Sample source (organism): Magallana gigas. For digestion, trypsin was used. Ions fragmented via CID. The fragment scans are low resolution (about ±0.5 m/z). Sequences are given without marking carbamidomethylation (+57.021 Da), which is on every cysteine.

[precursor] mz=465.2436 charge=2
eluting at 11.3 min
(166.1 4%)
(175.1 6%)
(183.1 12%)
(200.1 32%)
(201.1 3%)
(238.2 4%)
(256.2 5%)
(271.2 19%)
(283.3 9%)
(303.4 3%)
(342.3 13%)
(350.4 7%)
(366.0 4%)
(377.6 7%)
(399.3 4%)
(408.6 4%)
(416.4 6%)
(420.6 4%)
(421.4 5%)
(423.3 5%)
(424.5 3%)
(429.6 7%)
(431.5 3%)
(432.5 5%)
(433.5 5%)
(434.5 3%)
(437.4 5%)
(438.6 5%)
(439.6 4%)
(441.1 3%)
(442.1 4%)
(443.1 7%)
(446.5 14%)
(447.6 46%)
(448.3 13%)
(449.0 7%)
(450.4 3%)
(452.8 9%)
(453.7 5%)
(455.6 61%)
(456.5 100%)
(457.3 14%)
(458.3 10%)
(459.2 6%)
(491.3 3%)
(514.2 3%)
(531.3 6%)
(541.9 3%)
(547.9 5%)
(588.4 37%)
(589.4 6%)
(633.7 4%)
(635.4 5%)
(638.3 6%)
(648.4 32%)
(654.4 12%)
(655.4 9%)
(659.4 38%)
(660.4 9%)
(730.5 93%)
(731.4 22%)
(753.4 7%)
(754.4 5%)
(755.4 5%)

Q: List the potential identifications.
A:
  AQAAGDIQR 99%

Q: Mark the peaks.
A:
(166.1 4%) n/a
(175.1 6%) y1
(183.1 12%) b2-NH3
(200.1 32%) b2
(201.1 3%) n/a
(238.2 4%) n/a
(256.2 5%) n/a
(271.2 19%) b3
(283.3 9%) n/a
(303.4 3%) y2
(342.3 13%) b4
(350.4 7%) n/a
(366.0 4%) n/a
(377.6 7%) n/a
(399.3 4%) n/a
(408.6 4%) n/a
(416.4 6%) y3
(420.6 4%) n/a
(421.4 5%) n/a
(423.3 5%) n/a
(424.5 3%) n/a
(429.6 7%) n/a
(431.5 3%) n/a
(432.5 5%) n/a
(433.5 5%) n/a
(434.5 3%) n/a
(437.4 5%) n/a
(438.6 5%) n/a
(439.6 4%) n/a
(441.1 3%) n/a
(442.1 4%) n/a
(443.1 7%) n/a
(446.5 14%) n/a
(447.6 46%) n/a
(448.3 13%) n/a
(449.0 7%) n/a
(450.4 3%) n/a
(452.8 9%) n/a
(453.7 5%) n/a
(455.6 61%) n/a
(456.5 100%) precursor-H2O^2+
(457.3 14%) n/a
(458.3 10%) n/a
(459.2 6%) n/a
(491.3 3%) n/a
(514.2 3%) b6
(531.3 6%) y4
(541.9 3%) n/a
(547.9 5%) n/a
(588.4 37%) y5
(589.4 6%) y5 iso1
(633.7 4%) n/a
(635.4 5%) n/a
(638.3 6%) n/a
(648.4 32%) n/a
(654.4 12%) n/a
(655.4 9%) n/a
(659.4 38%) y6
(660.4 9%) y6 iso1
(730.5 93%) y7
(731.4 22%) y7 iso1
(753.4 7%) n/a
(754.4 5%) n/a
(755.4 5%) b8

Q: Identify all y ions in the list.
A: y1, y2, y3, y4, y5, y6 and y7.

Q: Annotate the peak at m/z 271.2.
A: That peak, m/z 271.2, is b3: the first 3 residues (AQA), charge 1+.